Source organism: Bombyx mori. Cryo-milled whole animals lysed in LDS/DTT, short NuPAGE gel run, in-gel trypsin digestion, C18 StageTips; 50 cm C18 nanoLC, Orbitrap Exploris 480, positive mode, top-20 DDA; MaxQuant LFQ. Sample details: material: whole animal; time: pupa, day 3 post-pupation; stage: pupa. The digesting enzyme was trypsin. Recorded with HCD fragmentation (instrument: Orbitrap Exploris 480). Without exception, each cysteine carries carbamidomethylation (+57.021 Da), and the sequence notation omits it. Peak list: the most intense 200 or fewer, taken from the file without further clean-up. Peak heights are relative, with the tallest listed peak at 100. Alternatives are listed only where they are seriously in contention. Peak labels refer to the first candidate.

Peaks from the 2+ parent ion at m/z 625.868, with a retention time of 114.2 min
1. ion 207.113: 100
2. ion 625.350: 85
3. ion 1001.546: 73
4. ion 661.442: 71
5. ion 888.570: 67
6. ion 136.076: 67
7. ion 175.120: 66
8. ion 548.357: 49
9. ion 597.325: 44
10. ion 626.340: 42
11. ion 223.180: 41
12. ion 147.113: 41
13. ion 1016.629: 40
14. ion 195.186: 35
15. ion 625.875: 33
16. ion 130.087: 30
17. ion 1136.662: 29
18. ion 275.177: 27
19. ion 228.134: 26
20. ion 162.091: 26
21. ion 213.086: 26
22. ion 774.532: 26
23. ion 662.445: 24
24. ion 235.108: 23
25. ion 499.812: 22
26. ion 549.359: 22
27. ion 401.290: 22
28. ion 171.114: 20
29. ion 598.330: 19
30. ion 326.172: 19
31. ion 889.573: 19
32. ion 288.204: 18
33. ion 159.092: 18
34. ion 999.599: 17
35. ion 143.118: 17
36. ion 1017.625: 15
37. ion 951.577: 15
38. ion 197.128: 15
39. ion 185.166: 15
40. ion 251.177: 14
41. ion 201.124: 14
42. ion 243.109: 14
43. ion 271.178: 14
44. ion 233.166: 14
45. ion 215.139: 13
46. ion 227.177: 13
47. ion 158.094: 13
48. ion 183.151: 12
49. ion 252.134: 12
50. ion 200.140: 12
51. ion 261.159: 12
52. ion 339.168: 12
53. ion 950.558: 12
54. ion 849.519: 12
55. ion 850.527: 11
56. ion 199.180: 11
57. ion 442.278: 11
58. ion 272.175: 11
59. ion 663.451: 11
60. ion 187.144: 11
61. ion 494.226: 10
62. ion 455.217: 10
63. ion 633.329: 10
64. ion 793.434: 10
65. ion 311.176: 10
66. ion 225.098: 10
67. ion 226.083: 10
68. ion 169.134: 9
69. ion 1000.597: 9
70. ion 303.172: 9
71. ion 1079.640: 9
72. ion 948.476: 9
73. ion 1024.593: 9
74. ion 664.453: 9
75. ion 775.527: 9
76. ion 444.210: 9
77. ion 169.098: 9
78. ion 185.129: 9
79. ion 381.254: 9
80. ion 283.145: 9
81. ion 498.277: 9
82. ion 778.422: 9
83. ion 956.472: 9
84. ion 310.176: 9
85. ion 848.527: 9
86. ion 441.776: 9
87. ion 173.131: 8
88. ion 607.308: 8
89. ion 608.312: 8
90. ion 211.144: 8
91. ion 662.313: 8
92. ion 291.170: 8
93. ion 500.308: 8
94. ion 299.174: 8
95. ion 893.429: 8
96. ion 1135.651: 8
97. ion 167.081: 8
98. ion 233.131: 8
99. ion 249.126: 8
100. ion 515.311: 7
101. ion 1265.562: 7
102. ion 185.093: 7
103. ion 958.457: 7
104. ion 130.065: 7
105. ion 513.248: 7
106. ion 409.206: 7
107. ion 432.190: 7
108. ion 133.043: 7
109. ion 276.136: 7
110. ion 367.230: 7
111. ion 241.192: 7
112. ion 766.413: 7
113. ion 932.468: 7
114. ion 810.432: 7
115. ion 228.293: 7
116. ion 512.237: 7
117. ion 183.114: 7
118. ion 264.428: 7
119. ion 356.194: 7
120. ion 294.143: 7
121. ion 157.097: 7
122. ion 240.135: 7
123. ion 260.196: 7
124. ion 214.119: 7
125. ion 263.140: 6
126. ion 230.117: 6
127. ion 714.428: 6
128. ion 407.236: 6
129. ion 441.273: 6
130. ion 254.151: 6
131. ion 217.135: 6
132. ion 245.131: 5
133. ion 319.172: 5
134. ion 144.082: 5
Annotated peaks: 175.120 -> y1 +R; 288.204 -> y2 +I; 401.290 -> y3 +L; 548.357 -> y4 +F; 661.442 -> y5 +L; 774.532 -> y6 +L; 888.570 -> y7 +N; 1016.629 -> y8 +Q; 235.108 -> b2 +SF; 158.094 -> y1-NH3; 271.178 -> y2-NH3; 999.599 -> y8-NH3; 207.113 -> a2; 356.194 -> QNL internal; 549.359 -> y4 13C; 662.445 -> y5 13C; 663.451 -> y5 13C2; 664.453 -> y5 13C3; 889.573 -> y7 13C; 1000.597 -> y8-NH3 13C; 1017.625 -> y8 13C
Candidate: SFQNLLFLIR
How sure: 0.99
Close rivals: n/a
Modifications: none | Theoretical neutral mass: 1249.7183 Da | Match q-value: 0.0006 | From protein: GB1/RHD3-type G domain-containing protein (101742225, A0A8R1WMJ9) | Position in protein: 188-197 | Taxon: Bombyx mori | Order not shown by the fragments: S1-F2